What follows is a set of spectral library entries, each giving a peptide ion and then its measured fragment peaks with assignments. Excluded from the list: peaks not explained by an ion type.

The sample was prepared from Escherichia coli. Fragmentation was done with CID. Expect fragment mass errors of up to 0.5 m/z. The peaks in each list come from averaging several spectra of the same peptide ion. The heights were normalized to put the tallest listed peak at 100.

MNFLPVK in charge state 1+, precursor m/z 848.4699
343.20 100 y3
393.20 38 b3
394.20 7 b3 M+1
456.40 14 y4
506.30 9 b4
603.40 18 y5 or b5
684.40 8 b6-H2O
702.40 11 b6
831.40 32 p-NH3
Estimated probability: 0.98

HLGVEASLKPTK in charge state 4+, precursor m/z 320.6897
130.10 6 y1-NH3
204.20 3 b4^2
237.30 2 y4^2
251.30 3 b2
268.80 14 b5^2
286.00 17 y8-H2O^3
290.20 25 b3-H2O
292.00 9 y8^3
337.40 30 y6^2
345.20 4 y3
363.90 9 y7-H2O^2
372.90 100 y7^2
379.30 8 a4
407.30 39 b4
408.40 5 b4 M+1
428.40 82 y8-H2O^2
437.40 73 y8^2
536.20 12 b5
537.30 2 b5 M+1
Estimated probability: 0.99

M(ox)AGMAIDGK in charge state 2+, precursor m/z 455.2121
191.10 17 a2
204.20 21 y2
219.20 26 b2
276.00 11 b3
319.30 22 y3
379.20 7 a4
407.30 15 b4
414.10 22 y4-H2O
432.20 22 y4
503.30 44 y5
591.20 10 b6
617.30 14 y6-NH3
634.10 19 y6
635.20 8 y6 M+1
688.40 7 b7-H2O
691.40 100 y7
706.30 23 b7
707.40 7 b7 M+1
762.30 15 y8
Estimated probability: 0.99

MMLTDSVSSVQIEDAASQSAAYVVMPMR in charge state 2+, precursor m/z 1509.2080
534.30 81 y4
535.40 15 y4 M+1
633.40 49 y5
634.30 13 y5 M+1
732.40 84 y6
733.50 27 y6 M+1
895.50 56 y7
896.50 20 y7 M+1
966.50 47 y8
967.50 17 y8 M+1
1033.40 16 b10-H2O
1037.50 27 y9
1038.60 13 y9 M+1
1124.50 64 y10
1125.60 33 y10 M+1
1252.60 28 y11
1253.60 14 y11 M+1
1339.60 100 y12
1340.60 59 y12 M+1
1410.60 49 y13
1411.70 31 y13 M+1
1481.70 30 y14
1482.80 23 y14 M+1
1596.70 40 y15
1597.80 28 y15 M+1
1725.80 76 y16
1726.80 48 y16 M+1
1839.00 34 y17
1839.90 26 y17 M+1
1949.00 14 y18-H2O
1967.00 63 y18
1968.10 61 y18 M+1
Estimated probability: 0.99